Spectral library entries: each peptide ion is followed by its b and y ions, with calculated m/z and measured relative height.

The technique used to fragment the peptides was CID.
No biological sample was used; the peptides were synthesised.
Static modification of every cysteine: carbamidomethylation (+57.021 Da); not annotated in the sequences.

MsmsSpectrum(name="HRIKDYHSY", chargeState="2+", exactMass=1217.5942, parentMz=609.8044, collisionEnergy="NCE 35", peakList={950.495: (712, "b7"), 925.441: (158, "y7"), 813.437: (868, "b6"), 812.357: (122, "y6"), 684.262: (484, "y5"), 650.373: (7598, "b5"), 569.235: (3953, "y4"), 541.275: (298, "y8^2+"), 535.346: (1301, "b4"), 519.267: (5718, "b8^2+"), 475.751: (10000, "b7^2+"), 463.224: (124, "y7^2+"), 407.251: (1109, "b3"), 407.222: (1109, "b6^2+"), 406.172: (843, "y3"), 294.167: (516, "b2"), 269.113: (473, "y2"), 182.081: (80, "y1")})

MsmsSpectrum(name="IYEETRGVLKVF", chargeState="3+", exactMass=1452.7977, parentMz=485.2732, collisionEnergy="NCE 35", peakList={1189.658: (1, "b10"), 1061.563: (19, "b9"), 948.479: (21, "b8"), 919.572: (3, "y8"), 849.410: (10, "b7"), 792.389: (4, "b6"), 670.864: (2302, "y11^2+"), 662.424: (158, "y6"), 644.867: (174, "b11^2+"), 636.288: (51, "b5"), 605.402: (10, "y5"), 595.332: (33, "b10^2+"), 589.332: (10000, "y10^2+"), 535.240: (77, "b4"), 524.811: (679, "y9^2+"), 506.334: (434, "y4"), 474.743: (131, "b8^2+"), 460.290: (394, "y8^2+"), 425.209: (36, "b7^2+"), 409.766: (46, "y7^2+"), 406.197: (96, "b3"), 396.698: (106, "b6^2+"), 393.250: (54, "y3"), 303.205: (1, "y5^2+"), 277.155: (859, "b2"), 265.155: (92, "y2"), 253.670: (7, "y4^2+"), 197.128: (1, "y3^2+"), 166.086: (79, "y1")})

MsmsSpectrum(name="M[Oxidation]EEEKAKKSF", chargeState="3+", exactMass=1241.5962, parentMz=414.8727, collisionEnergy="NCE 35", peakList={862.398: (99, "b7"), 837.483: (12, "y7"), 734.303: (34, "b6"), 708.440: (62, "y6"), 663.265: (105, "b5"), 580.345: (490, "y5"), 548.288: (10000, "y9^2+"), 539.266: (2847, "b9^2+"), 535.170: (547, "b4"), 509.308: (496, "y4"), 495.750: (802, "b8^2+"), 483.766: (4177, "y8^2+"), 419.245: (350, "y7^2+"), 406.128: (756, "b3"), 381.213: (1488, "y3"), 367.655: (504, "b6^2+"), 354.724: (2271, "y6^2+"), 332.136: (50, "b5^2+"), 290.676: (1615, "y5^2+"), 277.085: (643, "b2"), 255.158: (73, "y4^2+"), 253.118: (430, "y2"), 191.110: (13, "y3^2+"), 166.086: (440, "y1")})

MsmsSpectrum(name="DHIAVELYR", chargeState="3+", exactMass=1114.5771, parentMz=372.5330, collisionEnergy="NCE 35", peakList={941.473: (8, "b8"), 778.409: (24, "b7"), 679.377: (75, "y5"), 665.325: (831, "b6"), 580.309: (1406, "y4"), 536.283: (1749, "b5"), 500.782: (543, "y8^2+"), 471.240: (10000, "b8^2+"), 451.266: (3586, "y3"), 437.214: (1733, "b4"), 432.253: (82, "y7^2+"), 389.708: (2289, "b7^2+"), 375.711: (202, "y6^2+"), 366.177: (727, "b3"), 340.192: (845, "y5^2+"), 338.182: (2472, "y2"), 333.166: (2496, "b6^2+"), 290.658: (536, "y4^2+"), 268.645: (798, "b5^2+"), 253.093: (164, "b2"), 226.137: (1273, "y3^2+"), 219.111: (242, "b4^2+"), 175.119: (805, "y1")})

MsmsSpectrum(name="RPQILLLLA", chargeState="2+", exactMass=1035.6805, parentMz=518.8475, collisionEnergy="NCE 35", peakList={947.640: (31, "b8"), 880.587: (5, "y8"), 834.556: (2140, "b7"), 783.534: (40, "y7"), 721.472: (452, "b6"), 655.475: (28, "y6"), 608.388: (119, "b5"), 542.391: (41, "y5"), 495.304: (375, "b4"), 474.324: (10000, "b8^2+"), 429.307: (130, "y4"), 417.782: (2092, "b7^2+"), 382.220: (5, "b3"), 361.240: (89, "b6^2+"), 316.223: (144, "y3"), 304.698: (2, "b5^2+"), 254.161: (34, "b2"), 203.139: (438, "y2")})

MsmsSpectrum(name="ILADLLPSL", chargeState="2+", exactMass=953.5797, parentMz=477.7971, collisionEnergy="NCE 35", peakList={841.503: (406, "y8"), 823.492: (4712, "b8"), 736.460: (227, "b7"), 728.419: (9146, "y7"), 639.408: (9468, "b6"), 542.355: (232, "y5"), 526.324: (3931, "b5"), 429.271: (3569, "y4"), 413.239: (585, "b4"), 316.187: (10000, "y3"), 298.213: (451, "b3"), 227.175: (3257, "b2"), 219.134: (431, "y2")})

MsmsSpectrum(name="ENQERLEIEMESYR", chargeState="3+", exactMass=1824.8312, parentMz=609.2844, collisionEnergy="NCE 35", peakList={1169.551: (42, "y9"), 1141.548: (233, "b9"), 1056.467: (376, "y8"), 1012.506: (695, "b8"), 927.424: (2493, "y7"), 899.422: (1754, "b7"), 826.367: (697, "b13^2+"), 814.340: (7793, "y6"), 791.880: (1367, "y12^2+"), 770.379: (907, "b6"), 744.835: (978, "b12^2+"), 727.851: (2284, "y11^2+"), 701.319: (2429, "b11^2+"), 685.297: (10000, "y5"), 663.330: (1105, "y10^2+"), 657.295: (686, "b5"), 636.798: (2485, "b10^2+"), 585.279: (604, "y9^2+"), 571.278: (5806, "b9^2+"), 554.257: (8716, "y4"), 506.757: (2844, "b8^2+"), 501.194: (746, "b4"), 464.216: (2310, "y7^2+"), 450.215: (1479, "b7^2+"), 425.214: (6216, "y3"), 407.674: (1428, "y6^2+"), 372.151: (1368, "b3"), 343.152: (1575, "y5^2+"), 338.182: (1714, "y2"), 329.151: (329, "b5^2+"), 277.632: (630, "y4^2+"), 244.093: (576, "b2"), 213.111: (286, "y3^2+"), 175.119: (657, "y1")})

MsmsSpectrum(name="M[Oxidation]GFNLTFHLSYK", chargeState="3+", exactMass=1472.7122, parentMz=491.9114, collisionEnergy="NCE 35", peakList={1164.551: (20, "b10"), 1122.594: (37, "y9"), 1077.519: (10, "b9"), 1008.551: (88, "y8"), 964.435: (40, "b8"), 895.467: (858, "y7"), 827.376: (116, "b7"), 794.420: (2245, "y6"), 680.307: (539, "b6"), 664.311: (10000, "b11^2+"), 663.846: (10000, "y11^2+"), 647.351: (2251, "y5"), 635.335: (6411, "y10^2+"), 582.779: (325, "b10^2+"), 579.260: (895, "b5"), 561.801: (4651, "y9^2+"), 539.263: (191, "b9^2+"), 510.292: (1892, "y4"), 504.779: (2124, "y8^2+"), 482.721: (708, "b8^2+"), 466.175: (485, "b4"), 448.237: (3540, "y7^2+"), 397.713: (7778, "y6^2+"), 352.133: (1086, "b3"), 310.176: (350, "y2"), 255.650: (16, "y4^2+"), 205.064: (703, "b2"), 199.108: (26, "y3^2+"), 155.592: (31, "y2^2+"), 147.113: (139, "y1")})

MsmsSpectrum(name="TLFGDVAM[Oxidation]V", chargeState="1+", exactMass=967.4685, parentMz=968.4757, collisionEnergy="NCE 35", peakList={867.428: (262, "y8"), 851.397: (6880, "b8"), 754.344: (10000, "y7"), 704.361: (5566, "b7"), 633.324: (5283, "b6"), 607.276: (2449, "y6"), 550.254: (452, "y5"), 534.256: (1395, "b5"), 435.227: (897, "y4"), 419.229: (660, "b4"), 362.207: (210, "b3"), 336.159: (972, "y3")})

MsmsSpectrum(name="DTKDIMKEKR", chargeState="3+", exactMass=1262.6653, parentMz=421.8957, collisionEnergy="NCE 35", peakList={961.466: (63, "b8"), 919.503: (122, "y7"), 832.423: (105, "b7"), 804.476: (148, "y6"), 704.328: (542, "b6"), 691.392: (320, "y5"), 574.826: (1071, "y9^2+"), 573.288: (903, "b5"), 560.352: (1584, "y4"), 545.284: (1438, "b9^2+"), 524.303: (5559, "y8^2+"), 481.237: (722, "b8^2+"), 460.255: (10000, "y7^2+"), 460.204: (10000, "b4"), 432.257: (1947, "y3"), 402.742: (7003, "y6^2+"), 352.668: (61, "b6^2+"), 346.200: (1026, "y5^2+"), 345.177: (906, "b3"), 303.214: (2774, "y2"), 287.148: (64, "b5^2+"), 280.679: (1018, "y4^2+"), 217.082: (835, "b2"), 216.632: (87, "y3^2+"), 175.119: (2175, "y1"), 173.092: (28, "b3^2+"), 152.111: (24, "y2^2+")})